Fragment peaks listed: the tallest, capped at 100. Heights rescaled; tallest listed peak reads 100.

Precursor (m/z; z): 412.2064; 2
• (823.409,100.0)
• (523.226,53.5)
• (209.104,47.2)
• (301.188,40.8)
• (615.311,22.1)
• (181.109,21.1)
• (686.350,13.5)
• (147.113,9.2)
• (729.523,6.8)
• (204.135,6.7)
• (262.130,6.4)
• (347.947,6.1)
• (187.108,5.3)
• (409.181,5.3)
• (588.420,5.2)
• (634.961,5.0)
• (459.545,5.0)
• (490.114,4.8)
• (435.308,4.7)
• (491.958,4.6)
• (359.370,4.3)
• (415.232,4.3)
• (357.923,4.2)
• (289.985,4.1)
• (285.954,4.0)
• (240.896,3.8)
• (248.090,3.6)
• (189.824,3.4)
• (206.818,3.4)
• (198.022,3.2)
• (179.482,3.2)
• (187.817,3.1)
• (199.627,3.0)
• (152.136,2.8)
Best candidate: HAAENPGK, firm, 99%
Mods: none
Calculated mass: 822.3984 Da
Precursor mass error: -0.2 ppm
Explained intensity: 79%
Cleavages seen: 6 of 7
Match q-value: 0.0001
Protein match: Heterogeneous nuclear ribonucleoprotein U (Hnrnpu, Q8VEK3)
Residues: 493-500
Taxon: Mus musculus
Order taken from the database: A3-E4
Labelled peaks:
m/z 147.113: y1
m/z 204.135: y2
m/z 301.188: y3
m/z 415.232: y4
m/z 615.311: y6
m/z 686.350: y7
m/z 209.104: b2
m/z 409.181: b4
m/z 523.226: b5
m/z 187.108: y2-NH3
m/z 262.130: b3-H2O
m/z 181.109: a2
m/z 823.409: parent

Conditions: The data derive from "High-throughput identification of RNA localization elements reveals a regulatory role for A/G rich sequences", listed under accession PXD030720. Taxonomy: Mus musculus. Conditions of this sample: material: RNA pull-down eluate from differentiated neuronal cell lysate; extract: desthiobiotinylated RNA affinity purification. The sample was digested using trypsin. Run on Q Exactive HF. Where isotope peaks gave a fragment's charge, it was converted to its singly charged m/z.